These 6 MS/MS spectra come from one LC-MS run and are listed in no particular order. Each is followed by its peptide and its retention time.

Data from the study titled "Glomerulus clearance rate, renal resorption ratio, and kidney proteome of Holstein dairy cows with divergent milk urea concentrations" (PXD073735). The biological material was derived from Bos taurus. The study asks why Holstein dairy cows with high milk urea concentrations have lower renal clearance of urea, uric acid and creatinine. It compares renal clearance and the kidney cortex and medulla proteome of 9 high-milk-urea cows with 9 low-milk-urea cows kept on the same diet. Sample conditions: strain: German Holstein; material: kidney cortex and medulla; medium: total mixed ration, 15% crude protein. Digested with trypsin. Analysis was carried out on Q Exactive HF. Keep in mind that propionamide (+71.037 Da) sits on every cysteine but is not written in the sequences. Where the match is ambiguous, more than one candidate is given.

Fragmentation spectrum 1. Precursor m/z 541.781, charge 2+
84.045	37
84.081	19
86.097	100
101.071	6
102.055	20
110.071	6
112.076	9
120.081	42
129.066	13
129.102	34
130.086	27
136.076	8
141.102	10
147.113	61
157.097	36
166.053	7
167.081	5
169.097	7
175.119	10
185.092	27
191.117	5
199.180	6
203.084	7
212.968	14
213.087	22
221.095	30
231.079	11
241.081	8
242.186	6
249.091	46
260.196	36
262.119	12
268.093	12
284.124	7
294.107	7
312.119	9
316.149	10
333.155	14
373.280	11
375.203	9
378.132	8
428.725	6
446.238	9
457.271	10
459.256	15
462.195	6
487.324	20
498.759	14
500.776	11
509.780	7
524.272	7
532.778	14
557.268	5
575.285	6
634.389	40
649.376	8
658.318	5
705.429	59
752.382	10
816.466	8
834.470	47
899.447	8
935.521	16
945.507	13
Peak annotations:
  147.113 y1
  260.196 y2
  373.280 y3
  487.324 y4
  634.389 y5
  705.429 y6
  834.470 y7
  935.521 y8
  249.091 b2
  378.132 b3
  129.102 y1-H2O
  130.086 y1-NH3
  242.186 y2-H2O
  816.466 y7-H2O
  459.256 y8-H2O 2+
  185.092 b2-CH4SO
  231.079 b2-H2O
  221.095 a2
  509.780 parent-CH4SO 2+
  532.778 parent-H2O 2+
  262.119 FN internal
  333.155 AFN internal
  375.203 FNI internal
  446.238 AFNI internal
  462.195 EAFN internal
  84.045 E-H2O immonium
  84.081 K-NH3 immonium
  86.097 L/I immonium
  102.055 E immonium
  120.081 F immonium
Candidates: {"M[+15.9949]TEAFNILK": 0.99}
Retention time: 47.4 min

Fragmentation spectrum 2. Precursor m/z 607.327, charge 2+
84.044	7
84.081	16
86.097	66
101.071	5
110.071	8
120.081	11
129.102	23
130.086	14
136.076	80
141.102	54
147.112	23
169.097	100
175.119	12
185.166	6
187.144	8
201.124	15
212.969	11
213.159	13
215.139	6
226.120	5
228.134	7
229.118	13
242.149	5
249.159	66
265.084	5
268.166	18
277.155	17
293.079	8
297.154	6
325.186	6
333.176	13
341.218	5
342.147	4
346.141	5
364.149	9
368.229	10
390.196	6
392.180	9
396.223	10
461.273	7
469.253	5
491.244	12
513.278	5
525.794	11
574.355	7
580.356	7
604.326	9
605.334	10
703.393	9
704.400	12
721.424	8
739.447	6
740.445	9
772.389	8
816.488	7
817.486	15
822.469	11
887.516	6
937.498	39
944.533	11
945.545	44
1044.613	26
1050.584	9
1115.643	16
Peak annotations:
  147.112 y1
  333.176 y3
  461.273 y4
  574.355 y5
  721.424 y6
  822.469 y7
  937.498 y8
  469.253 y8 2+
  1050.584 y9
  525.794 y9 2+
  277.155 b2
  392.180 b3
  129.102 y1-H2O
  130.086 y1-NH3
  704.400 y6-NH3
  249.159 a2
  201.124 LD-CO internal
  229.118 LD internal
  346.141 DTF-H2O internal
  364.149 DTF internal
  84.044 E-H2O immonium
  84.081 K-NH3 immonium
  86.097 L/I immonium
  120.081 F immonium
  136.076 Y immonium
Candidates: {"YLDTFLKGEK": 0.99}
Retention time: 46.3 min

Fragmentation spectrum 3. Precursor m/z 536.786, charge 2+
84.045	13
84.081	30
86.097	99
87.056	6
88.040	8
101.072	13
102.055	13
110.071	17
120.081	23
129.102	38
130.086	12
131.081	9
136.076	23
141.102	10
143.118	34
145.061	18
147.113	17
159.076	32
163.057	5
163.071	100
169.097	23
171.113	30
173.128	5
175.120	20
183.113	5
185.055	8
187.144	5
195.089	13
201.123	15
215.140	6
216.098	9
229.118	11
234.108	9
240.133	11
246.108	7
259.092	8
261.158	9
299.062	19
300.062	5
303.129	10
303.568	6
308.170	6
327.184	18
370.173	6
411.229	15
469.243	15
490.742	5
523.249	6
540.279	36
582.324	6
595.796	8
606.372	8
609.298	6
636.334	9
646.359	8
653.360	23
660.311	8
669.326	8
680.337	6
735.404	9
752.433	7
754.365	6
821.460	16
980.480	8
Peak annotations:
  163.071 y2
  234.108 y3
  169.097 b2
  240.133 b3
  540.279 b6
  653.360 b7
  752.433 b8
  145.061 y2-H2O
  216.098 y3-H2O
  303.129 y4-H2O
  523.249 b6-NH3
  636.334 b7-NH3
  735.404 b8-NH3
  141.102 a2
  246.108 SAS internal
  370.173 PASN internal
  469.243 PASNV internal
  582.324 PASNVL internal
  86.097 L/I immonium
  87.056 N immonium
Candidates: {"APASNVLVSASG": 0.99}
Retention time: 38.8 min

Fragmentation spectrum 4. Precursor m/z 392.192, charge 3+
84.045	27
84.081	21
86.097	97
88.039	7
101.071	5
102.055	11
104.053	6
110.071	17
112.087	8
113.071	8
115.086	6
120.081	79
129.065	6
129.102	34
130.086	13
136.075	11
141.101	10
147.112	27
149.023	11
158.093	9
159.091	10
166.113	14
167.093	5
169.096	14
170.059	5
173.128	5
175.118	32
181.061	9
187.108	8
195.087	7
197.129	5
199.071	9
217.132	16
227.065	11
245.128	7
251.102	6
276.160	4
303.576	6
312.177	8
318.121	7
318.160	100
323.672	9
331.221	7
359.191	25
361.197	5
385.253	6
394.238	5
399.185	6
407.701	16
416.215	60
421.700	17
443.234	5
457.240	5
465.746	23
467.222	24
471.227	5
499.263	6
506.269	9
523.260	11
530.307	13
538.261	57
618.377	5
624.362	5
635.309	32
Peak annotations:
  175.118 y1
  331.221 y2
  166.113 y2 2+
  323.672 y4 2+
  359.191 y5 2+
  416.215 y6 2+
  465.746 y7 2+
  523.260 y8 2+
  158.093 y1-NH3
  443.234 y3-NH3
  407.701 y6-NH3 2+
  457.240 y7-NH3 2+
  227.065 b2-H2O
  102.055 a1
  84.045 E-H2O immonium
  88.039 D immonium
  112.087 R-NH3 immonium
  159.091 W immonium
Candidates: {"EDVNAWERR": 0.99}
Retention time: 25.0 min

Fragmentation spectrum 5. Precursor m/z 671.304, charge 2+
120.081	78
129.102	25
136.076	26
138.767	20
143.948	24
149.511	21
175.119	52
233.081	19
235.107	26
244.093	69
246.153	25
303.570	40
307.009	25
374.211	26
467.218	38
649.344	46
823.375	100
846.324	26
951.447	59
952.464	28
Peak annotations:
  175.119 y1
  246.153 y2
  374.211 y3
  649.344 y5
  823.375 y6
  951.447 y7
  244.093 b3
  120.081 F immonium
Candidates: {"GADFQCFQQAR": 0.99}
Retention time: 37.7 min

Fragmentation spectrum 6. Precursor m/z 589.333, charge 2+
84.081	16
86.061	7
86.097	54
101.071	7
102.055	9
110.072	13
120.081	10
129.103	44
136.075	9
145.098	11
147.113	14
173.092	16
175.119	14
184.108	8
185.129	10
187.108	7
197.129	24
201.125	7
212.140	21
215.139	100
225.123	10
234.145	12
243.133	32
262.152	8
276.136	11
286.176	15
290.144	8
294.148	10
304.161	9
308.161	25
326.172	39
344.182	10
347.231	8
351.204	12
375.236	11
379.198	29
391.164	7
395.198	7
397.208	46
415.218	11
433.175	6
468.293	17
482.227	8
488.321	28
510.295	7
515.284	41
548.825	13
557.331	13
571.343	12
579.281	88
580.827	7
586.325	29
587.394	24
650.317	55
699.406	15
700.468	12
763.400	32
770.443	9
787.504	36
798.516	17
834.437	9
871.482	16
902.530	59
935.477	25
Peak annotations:
  175.119 y1
  262.152 y2
  375.236 y3
  488.321 y4
  587.394 y5
  700.468 y6
  787.504 y7
  902.530 y8
  276.136 b2
  391.164 b3
  212.140 b2-CH4SO
  557.331 parent-CH4SO 2+
  84.081 K-NH3 immonium
  86.097 L/I immonium
Candidates: {"M[+15.9949]KDSLVLLSR": 0.99}
Likely co-fragmented peptide: EITALAPSTM[+15.9949]K (2+, m/z 589.31): y1 147.113, b2 243.133, y2 294.148, b3 344.182, y3 395.198, b4 415.218, y4 482.227, y5 579.281, y6 650.317, y7 763.400, y8 834.437
Retention time: 37.3 min